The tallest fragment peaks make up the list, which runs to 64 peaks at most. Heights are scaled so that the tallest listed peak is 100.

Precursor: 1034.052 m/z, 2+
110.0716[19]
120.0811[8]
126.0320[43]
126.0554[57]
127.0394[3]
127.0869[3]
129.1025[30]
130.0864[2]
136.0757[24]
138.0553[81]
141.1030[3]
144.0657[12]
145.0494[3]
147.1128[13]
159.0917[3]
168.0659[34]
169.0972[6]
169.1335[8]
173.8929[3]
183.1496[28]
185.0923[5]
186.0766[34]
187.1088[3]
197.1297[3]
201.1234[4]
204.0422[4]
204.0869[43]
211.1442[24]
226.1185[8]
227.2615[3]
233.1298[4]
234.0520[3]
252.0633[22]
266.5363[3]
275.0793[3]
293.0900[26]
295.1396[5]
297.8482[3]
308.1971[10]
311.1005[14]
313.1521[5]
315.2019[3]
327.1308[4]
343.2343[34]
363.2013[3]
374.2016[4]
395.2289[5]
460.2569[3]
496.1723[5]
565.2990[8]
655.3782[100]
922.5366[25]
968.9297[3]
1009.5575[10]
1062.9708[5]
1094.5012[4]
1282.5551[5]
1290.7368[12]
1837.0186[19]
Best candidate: no confident match

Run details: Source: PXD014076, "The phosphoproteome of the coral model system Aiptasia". The sample material stems from Exaiptasia diaphana. Experimental condition: material: whole anemones; extract: TiO2 phosphopeptide enrichment after high pH fractionation. Proteolysis: trypsin. Fragment peaks have been charge-reduced to 1+ wherever their charge could be determined.